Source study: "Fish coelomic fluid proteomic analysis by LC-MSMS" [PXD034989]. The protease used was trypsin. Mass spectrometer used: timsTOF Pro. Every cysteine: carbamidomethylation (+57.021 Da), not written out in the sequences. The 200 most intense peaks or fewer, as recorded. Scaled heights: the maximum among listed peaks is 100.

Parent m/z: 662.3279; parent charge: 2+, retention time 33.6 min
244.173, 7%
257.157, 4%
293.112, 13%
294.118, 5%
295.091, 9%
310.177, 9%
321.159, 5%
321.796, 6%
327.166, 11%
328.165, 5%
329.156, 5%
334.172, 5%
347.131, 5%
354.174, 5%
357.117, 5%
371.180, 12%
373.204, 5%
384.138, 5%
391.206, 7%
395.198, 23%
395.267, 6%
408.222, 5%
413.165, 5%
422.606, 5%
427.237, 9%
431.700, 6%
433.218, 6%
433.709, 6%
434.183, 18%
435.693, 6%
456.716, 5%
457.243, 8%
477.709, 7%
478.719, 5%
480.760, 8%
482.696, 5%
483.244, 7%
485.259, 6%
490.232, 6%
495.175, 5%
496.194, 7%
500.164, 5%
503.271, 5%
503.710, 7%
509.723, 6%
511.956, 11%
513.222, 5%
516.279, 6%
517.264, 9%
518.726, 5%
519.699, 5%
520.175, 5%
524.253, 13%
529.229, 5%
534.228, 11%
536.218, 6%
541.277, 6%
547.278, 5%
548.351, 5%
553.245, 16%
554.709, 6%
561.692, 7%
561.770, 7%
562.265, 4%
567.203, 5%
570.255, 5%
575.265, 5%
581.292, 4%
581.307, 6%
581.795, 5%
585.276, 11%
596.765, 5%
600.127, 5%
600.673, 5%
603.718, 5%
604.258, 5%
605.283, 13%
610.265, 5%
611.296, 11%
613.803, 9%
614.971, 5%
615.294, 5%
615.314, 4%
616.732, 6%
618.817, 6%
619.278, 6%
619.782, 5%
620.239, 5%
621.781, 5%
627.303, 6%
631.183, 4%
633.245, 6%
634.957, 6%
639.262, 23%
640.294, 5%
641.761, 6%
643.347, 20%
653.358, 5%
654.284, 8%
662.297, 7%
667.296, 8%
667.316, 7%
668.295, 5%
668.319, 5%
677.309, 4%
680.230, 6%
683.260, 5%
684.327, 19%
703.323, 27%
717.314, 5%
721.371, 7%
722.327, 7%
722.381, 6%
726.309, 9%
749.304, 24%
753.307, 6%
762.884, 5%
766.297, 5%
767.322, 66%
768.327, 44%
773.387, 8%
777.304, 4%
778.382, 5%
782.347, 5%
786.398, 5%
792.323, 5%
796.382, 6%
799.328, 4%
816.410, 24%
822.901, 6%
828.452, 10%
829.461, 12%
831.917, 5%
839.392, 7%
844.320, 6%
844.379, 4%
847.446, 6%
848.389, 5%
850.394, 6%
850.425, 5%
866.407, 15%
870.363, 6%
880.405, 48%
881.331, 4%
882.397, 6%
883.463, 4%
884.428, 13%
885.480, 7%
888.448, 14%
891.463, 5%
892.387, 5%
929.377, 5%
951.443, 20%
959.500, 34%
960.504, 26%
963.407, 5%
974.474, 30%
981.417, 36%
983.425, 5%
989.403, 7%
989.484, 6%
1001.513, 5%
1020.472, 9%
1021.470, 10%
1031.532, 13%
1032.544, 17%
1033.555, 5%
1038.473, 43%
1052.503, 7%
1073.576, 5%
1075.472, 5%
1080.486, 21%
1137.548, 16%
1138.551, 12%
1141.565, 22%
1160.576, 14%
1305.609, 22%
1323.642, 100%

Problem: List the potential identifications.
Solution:
1. SVVSAIQDEM(ox)TK (almost certain)

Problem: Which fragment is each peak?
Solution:
ion	m/z
b4	373.204
y3	395.198
y7-H2O++	431.700
y5-CH4SO	575.265
y11++	618.817
y5	639.262
y6-CH4SO	703.323
y6-H2O	749.304
y6	767.322
y6 M+1	768.327
y7-CH4SO	816.410
y7	880.405
y8	951.443
y9-CH4SO	974.474
y9-H2O	1020.472
y9-H2O M+1	1021.470
y9	1038.473
y10	1137.548
y10 M+1	1138.551
precursor	1323.642

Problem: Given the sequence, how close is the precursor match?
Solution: Taking 662.3267 as the calculated m/z, the error equals +1.9 ppm.

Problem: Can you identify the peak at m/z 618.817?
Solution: Ion: y11++. m/z: 618.817. Corresponds to the last 11 residues (VVSAIQDEMTK), charge 2+.

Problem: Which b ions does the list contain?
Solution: b4.

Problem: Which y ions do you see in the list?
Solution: y3, y5, y6, y7, y8, y9, y10 and y11.